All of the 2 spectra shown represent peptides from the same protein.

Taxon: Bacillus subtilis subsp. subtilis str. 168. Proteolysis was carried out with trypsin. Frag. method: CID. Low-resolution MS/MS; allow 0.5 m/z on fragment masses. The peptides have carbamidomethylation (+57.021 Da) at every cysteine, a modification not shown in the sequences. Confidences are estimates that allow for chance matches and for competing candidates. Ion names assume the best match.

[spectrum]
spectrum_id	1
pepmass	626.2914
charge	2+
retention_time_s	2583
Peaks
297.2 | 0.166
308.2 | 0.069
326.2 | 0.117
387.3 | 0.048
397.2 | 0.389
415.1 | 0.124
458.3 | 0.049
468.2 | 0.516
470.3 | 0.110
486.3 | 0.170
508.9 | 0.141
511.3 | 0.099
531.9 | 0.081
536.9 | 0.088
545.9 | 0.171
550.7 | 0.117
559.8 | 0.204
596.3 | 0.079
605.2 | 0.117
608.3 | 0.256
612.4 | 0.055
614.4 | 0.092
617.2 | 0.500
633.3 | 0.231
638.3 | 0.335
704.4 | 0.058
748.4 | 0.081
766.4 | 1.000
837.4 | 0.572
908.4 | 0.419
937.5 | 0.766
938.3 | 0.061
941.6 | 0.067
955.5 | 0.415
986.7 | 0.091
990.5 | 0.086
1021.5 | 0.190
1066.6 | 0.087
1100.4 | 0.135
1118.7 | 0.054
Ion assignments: y2 +YD = 297.2, y5 +PDE = 638.3, y6 +K = 766.4, y7 +A = 837.4, y8 +A = 908.4, y9 +L = 1021.5, y9(2+) = 511.3, b4 = 415.1, b5 +A = 486.3, b6 +K = 614.4, b9 +PDE = 955.5, b10 +Y = 1118.7, b10(2+) = 559.8, y6-H2O = 748.4, b3-H2O = 326.2, b4-H2O = 397.2, b6-H2O = 596.3, b9-H2O = 937.5, a4 = 387.3, a5 = 458.3, precursor-H2O(2+) = 617.2
Match: ETLAAKPDEYD
Certainty: 0.99

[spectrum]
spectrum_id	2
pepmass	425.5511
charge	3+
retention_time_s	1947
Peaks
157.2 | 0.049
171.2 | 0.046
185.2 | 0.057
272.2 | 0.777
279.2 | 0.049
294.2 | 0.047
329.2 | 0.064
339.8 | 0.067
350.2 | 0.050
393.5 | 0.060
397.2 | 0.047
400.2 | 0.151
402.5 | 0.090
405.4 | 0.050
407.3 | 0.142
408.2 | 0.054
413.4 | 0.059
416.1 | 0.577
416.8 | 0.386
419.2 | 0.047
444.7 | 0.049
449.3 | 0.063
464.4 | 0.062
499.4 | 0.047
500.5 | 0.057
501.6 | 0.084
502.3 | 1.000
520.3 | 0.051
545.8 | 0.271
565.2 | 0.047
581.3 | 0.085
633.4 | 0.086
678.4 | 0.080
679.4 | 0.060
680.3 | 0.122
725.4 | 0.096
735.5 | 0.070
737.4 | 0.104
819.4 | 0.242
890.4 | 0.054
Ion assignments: y2 +PR = 272.2, y9(2+) = 545.8, y10(2+) +A = 581.3, b2 +LA = 185.2, b7 = 725.4, b8(2+) +Y = 444.7, b9(2+) +D = 502.3
Match: LAAKPDEYDPR
Certainty: 0.99

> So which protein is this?
Probable fructose-bisphosphate aldolase (fbaA, P13243).

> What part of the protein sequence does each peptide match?
ETLAAKPDEYD (246-256), LAAKPDEYDPR (248-258).

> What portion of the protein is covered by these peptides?
13 of 285 amino acid residues (5%).